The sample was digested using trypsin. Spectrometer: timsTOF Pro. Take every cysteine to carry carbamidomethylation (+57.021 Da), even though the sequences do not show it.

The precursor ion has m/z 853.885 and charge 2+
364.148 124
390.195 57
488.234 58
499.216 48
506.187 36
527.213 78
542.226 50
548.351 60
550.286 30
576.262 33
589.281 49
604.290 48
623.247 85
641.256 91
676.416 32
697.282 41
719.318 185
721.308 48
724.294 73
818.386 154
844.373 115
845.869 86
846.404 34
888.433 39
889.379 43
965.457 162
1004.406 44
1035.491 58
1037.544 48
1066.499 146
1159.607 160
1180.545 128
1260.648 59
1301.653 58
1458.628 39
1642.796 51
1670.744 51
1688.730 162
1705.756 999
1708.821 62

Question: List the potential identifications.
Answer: TFDYNTFVDDVNEK
P(correct): 99%
Also possible: none

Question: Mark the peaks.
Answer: 390.195 -> y3, 604.290 -> y5, 719.318 -> y6, 818.386 -> y7, 965.457 -> y8, 1066.499 -> y9, 1180.545 -> y10, 1458.628 -> y12, 364.148 -> b3, 527.213 -> b4, 641.256 -> b5, 889.379 -> b7, 721.308 -> y12-NH3²⁺, 623.247 -> b5-H2O, 724.294 -> b6-H2O, 499.216 -> a4